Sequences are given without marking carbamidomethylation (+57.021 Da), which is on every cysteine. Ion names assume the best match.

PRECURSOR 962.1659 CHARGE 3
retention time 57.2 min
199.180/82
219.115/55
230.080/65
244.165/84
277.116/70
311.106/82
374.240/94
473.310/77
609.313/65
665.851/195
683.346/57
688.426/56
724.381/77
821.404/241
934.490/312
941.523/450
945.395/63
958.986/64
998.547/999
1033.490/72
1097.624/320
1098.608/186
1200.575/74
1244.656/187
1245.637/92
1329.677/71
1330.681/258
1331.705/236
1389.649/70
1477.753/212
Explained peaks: {"374.240": "y3 +VQK", "473.310": "y4 +V", "941.523": "y8", "998.547": "y9 +G", "1097.624": "y10 +V", "1244.656": "y11 +M[+15.9949]", "1329.677": "y24(2+)", "821.404": "b8", "934.490": "b9 +L", "1330.681": "b13", "665.851": "b13(2+)", "1477.753": "b14 +F", "199.180": "a2", "311.106": "int YM[+15.9949]"}
Peptide: ILGGDLDHLPEVAFYM[+15.9949]VGPIEEVVQK (highly likely, 90%)
Mods: oxidation on M16 | Chemical formula: C132H206N30O40S | Monoisotopic mass: 2883.4728 Da | Error: +1.1 ppm | Bonds covered: 11 of 25 | Protein's organism: Nezara viridula | Measured neutral mass: 2883.476 Da

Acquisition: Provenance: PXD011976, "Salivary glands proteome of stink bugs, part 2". Sample organism: Nezara viridula. Experimental condition: material: salivary glands; sex and stage: mature female; extract: soluble protein extract, trypsin digest. Proteolytic enzyme: trypsin. Instrument used: Q Exactive Plus.